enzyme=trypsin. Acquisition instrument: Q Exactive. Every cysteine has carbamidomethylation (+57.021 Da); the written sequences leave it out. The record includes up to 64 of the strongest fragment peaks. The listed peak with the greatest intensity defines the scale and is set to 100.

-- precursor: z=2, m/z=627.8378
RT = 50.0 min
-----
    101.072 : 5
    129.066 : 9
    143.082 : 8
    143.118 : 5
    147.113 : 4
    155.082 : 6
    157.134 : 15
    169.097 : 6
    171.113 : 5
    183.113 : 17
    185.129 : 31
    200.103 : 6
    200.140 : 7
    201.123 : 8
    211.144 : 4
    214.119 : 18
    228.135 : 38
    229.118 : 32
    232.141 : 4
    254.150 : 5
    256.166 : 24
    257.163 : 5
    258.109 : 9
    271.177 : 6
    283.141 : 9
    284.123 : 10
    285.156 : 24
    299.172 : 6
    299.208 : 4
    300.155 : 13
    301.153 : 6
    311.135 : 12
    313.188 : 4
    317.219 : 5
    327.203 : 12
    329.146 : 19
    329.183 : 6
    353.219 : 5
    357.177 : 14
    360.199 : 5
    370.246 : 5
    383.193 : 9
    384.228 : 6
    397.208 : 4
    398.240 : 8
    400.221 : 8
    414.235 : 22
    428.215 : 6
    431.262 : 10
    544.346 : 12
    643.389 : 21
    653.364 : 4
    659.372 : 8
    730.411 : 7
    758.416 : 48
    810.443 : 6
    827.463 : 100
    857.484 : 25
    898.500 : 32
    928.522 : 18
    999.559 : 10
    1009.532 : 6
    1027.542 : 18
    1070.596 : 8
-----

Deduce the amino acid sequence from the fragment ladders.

From precursor m/z 627.8378 and charge 2+, the neutral mass comes to 1253.661 Da.

The y series goes from the C-terminus, and its starting value is water plus a proton (19.018):
y1 147.113: +128.095 = K
y3 317.219: +170.106 = perhaps A + V, or G + L/I (order unknown)
y4 431.262: +114.043 = N
y5 544.346: +113.084 = L/I
y6 659.372: +115.026 = D
y7 730.411: +71.039 = A
y8 827.463: +97.052 = P
y9 898.500: +71.037 = A
y10 1027.542: +129.042 = E
Gap from the last y ion to MH+: 227.13 = perhaps A + R, or L/I + N, or Q + V (order unknown)

b ions: N-terminus first, starting mass one proton (1.007):
b(n) 129.066: +128.059 = perhaps Q, or A + G (order unknown)
b(n) 228.135: +99.069 = V
b(n) 357.177: +129.042 = E
b(n) 428.215: +71.038 = A

From these steps alone: [gap 128.059]VEAPADLN[gap 170.106]K. Mass does not tell L from I, so L stands for either.

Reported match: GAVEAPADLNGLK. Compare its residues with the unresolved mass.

Gap 128.059 -> GA (128.059)
Gap 170.106 -> GL (170.106)
Total: 1253.662 Da calculated, 1253.661 Da from the precursor.

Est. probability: 0.99
Fragment annotation: 147.11 = y1, 317.22 = y3, 431.26 = y4, 544.35 = y5, 659.37 = y6, 730.41 = y7, 827.46 = y8, 414.24 = y8^2, 898.50 = y9, 1027.54 = y10, 129.07 = b2, 228.14 = b3, 357.18 = b4, 428.22 = b5, 299.21 = y3-18, 810.44 = y8-17, 1009.53 = y10-18, 101.07 = a2, 200.14 = a3, 329.18 = a4, 400.22 = a5, 284.12 = PAD internal, 285.16 = LNG internal, 300.16 = AVE internal, 397.21 = VEAP internal
Likely co-fragmented peptide: IAAAAVDGLIQGR, 2+, precursor 627.86. Ions: 185.13 = b2, 232.14 = y2, 256.17 = b3, 327.20 = b4, 360.20 = y3, 398.24 = b5, 643.39 = y6, 758.42 = y7, 857.48 = y8, 928.52 = y9, 999.56 = y10, 1070.60 = y11